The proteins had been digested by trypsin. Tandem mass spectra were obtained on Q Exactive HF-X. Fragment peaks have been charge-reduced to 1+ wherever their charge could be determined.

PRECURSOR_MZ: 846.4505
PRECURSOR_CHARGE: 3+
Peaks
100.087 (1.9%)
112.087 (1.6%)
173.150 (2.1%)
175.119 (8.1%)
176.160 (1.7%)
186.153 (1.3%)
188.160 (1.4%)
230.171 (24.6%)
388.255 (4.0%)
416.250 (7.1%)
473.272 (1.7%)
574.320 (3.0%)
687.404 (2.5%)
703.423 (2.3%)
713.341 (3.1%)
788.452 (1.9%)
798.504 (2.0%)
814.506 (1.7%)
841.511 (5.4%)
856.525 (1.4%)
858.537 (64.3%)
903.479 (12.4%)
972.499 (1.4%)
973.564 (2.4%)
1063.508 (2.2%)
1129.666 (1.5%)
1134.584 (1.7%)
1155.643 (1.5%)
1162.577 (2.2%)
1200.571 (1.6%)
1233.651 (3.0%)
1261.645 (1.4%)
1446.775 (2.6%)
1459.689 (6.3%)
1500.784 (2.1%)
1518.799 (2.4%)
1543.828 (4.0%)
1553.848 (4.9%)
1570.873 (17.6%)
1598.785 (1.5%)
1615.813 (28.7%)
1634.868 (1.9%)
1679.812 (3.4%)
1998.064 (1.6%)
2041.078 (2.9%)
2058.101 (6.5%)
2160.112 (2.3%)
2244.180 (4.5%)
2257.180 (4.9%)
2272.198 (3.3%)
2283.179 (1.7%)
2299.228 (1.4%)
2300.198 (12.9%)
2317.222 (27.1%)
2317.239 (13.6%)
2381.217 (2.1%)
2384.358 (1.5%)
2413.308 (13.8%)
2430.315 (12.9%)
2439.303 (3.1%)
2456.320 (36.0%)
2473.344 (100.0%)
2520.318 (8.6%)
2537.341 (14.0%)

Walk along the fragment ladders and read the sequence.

Precursor m/z 846.4505, charge 3+, neutral mass 2536.330 Da.

Beginning at water plus a proton (19.018), read the y ions from the C-terminus:
y1 175.119: +156.101 = R
y ion 858.537: +683.418 = a gap of unknown composition
y ion 973.564: +115.027 = D
y ion 1129.666: +156.102 = R
y ion 1634.868: +505.202 = a gap of unknown composition
Interval from the last y ion to the full peptide (MH+): 902.47 = a gap of unknown composition

Start at 1.007 (a proton) and follow the b series from the N-terminus:
b1 416.250: +415.243 = W with the terminal +229.16
b2 473.272: +57.022 = G
b3 574.320: +101.048 = T
b4 687.404: +113.084 = L/I
b5 788.452: +101.048 = T
b6 903.479: +115.027 = D
b7 1063.508: +160.029 = C(+57.02)
b8 1162.577: +99.069 = V
b9 1261.645: +99.068 = V
b ion 1679.812: +418.167 = a gap of unknown composition

From b 1261.645, y 1129.666 and the neutral mass: 147.03 = M(+15.99)

Combined: [+229.1629]-WGTLTDC[+57.0215]VVM[+15.9949]RD<683.418>R. These steps give only the mass of each gap. Read L as L or I.

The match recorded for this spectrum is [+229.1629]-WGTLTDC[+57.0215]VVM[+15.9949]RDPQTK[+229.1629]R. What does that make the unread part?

683.418: PQTK[+229.1629], 683.417 by calculation
The peptide's calculated mass is 2536.330 Da.

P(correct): 99%
Fragment matches: R-NH3 immonium (112.087), y1 (175.119), tag ion (230.171), a1 (388.255), b1 (416.250), b2 (473.272), b3 (574.320), b4 (687.404), b5 (788.452), y5-NH3 (841.511), y5 (858.537), b6 (903.479), y6 (973.564), b7 (1063.508), y7 (1129.666), a8 (1134.584), b8 (1162.577), a9 (1233.651), b9 (1261.645), b11-CH4SO (1500.784), y11-CH4SO (1570.873), b12-CH4SO (1615.813), y11 (1634.868), b12 (1679.812), y16-CH4SO (2058.101), b16-CH4SO (2299.228), precursor (2537.341)